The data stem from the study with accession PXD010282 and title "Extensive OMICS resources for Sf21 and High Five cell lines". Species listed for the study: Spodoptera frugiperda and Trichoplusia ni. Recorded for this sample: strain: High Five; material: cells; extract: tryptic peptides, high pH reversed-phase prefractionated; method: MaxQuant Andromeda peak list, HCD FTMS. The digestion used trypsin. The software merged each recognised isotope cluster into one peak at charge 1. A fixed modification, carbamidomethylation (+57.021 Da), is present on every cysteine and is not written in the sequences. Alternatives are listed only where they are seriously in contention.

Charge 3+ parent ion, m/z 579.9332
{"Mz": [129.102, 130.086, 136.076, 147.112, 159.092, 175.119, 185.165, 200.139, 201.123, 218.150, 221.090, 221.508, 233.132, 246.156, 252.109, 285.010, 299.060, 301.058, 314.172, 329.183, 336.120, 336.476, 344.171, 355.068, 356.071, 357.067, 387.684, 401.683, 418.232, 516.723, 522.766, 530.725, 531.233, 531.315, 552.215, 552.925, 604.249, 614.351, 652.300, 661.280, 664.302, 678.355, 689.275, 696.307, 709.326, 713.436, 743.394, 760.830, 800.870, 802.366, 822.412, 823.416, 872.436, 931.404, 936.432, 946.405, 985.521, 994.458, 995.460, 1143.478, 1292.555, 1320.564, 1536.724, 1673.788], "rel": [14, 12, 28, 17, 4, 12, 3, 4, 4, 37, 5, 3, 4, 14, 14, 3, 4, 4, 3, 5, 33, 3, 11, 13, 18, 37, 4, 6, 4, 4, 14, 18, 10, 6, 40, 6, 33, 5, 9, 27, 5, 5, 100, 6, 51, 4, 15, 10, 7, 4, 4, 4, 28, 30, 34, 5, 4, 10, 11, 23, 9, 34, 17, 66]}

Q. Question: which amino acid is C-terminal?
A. It is lysine (K).

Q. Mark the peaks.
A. 129.102 is y1-H2O, 130.086 is y1-NH3, 147.112 is y1, 200.139 is y2-H2O, 201.123 is y2-NH3, 218.150 is y2, 252.109 is b2, 314.172 is internal-LAE, 329.183 is y3-H2O, 401.683 is b7++, 418.232 is y4, 530.725 is b9++, 531.315 is y5, 552.215 is b5, 604.249 is b10++, 614.351 is y6-CH4SO, 661.280 is a6, 678.355 is y6, 689.275 is b6, 696.307 is b12++, 743.394 is y7-CH4SO, 760.830 is b13++, 800.870 is y14++, 802.366 is b7, 872.436 is y8-CH4SO, 931.404 is b8, 936.432 is y8, 985.521 is y9-CH4SO, 1143.478 is b10-CH4SO, 1320.564 is b11, 1536.724 is y14-CH4SO

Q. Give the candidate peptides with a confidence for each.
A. HNNADHLEEM(+15.99)LAEAK, probability 99%

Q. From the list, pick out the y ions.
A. y1, y2, y4, y5, y6, y8 and y14.

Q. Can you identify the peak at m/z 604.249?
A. The signal at m/z 604.249 is annotated b10++: the first 10 residues (HNNADHLEEM), charge 2+.